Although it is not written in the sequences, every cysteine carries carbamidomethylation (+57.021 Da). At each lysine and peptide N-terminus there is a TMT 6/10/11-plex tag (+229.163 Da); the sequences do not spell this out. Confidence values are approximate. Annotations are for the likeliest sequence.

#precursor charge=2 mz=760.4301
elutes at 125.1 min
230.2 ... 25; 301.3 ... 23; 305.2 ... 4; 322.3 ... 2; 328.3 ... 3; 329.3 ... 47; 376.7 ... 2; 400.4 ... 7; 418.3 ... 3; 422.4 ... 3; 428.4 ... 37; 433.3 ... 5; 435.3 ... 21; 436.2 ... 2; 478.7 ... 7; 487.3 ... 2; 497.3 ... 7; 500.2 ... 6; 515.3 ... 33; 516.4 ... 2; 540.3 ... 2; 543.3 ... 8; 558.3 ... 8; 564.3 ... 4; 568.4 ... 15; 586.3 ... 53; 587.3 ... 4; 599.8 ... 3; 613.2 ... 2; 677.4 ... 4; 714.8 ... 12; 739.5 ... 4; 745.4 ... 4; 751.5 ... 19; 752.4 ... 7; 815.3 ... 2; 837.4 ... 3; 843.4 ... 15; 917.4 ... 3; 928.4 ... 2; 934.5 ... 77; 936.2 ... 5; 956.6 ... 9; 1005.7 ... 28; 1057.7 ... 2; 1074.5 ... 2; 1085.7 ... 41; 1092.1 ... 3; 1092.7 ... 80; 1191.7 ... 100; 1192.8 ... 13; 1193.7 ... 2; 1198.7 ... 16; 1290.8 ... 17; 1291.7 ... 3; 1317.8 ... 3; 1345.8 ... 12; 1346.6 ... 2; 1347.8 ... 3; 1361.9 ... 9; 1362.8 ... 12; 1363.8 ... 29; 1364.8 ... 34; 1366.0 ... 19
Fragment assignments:
301.3 → a1
305.2 → y2-NH3
322.3 → y2
329.3 → b1
400.4 → a2
418.3 → y3-NH3
428.4 → b2
435.3 → y3
436.2 → y3 13C
497.3 → b3-H2O
515.3 → b3
516.4 → b3 13C
564.3 → y4
568.4 → b4-H2O
586.3 → b4
587.3 → b4 13C
677.4 → y5
751.5 → precursor-H2O++
837.4 → y6
843.4 → b6
917.4 → y7-NH3
934.5 → y7
956.6 → b7
1005.7 → y8
1057.7 → a8
1074.5 → y9-H2O
1085.7 → b8
1092.7 → y9
1191.7 → y10
1192.8 → y10 13C
1198.7 → b9
1317.8 → a10
1345.8 → b10
1346.6 → b10 13C
Best candidate: VVSAPCLELFR - 99%
Mods: only the fixed ones
Molecular formula: C66[13C]4H115N16[15N]O18S
Calculated monoisotopic mass: 1518.8431 Da
Share of listed intensity explained: 74%
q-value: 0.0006
Taxon: Paratrimastix pyriformis

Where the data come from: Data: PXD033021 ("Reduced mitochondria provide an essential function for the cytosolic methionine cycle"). Origin (species): Paratrimastix pyriformis. Experimental condition: material: cells; tmt channels: differential centrifugation subcellular fractions (LOPIT). The proteins had been digested by trypsin. Mass spectrometer: Orbitrap Fusion. Fragmentation method: CID. Fragment m/z values are accurate only to about 0.5.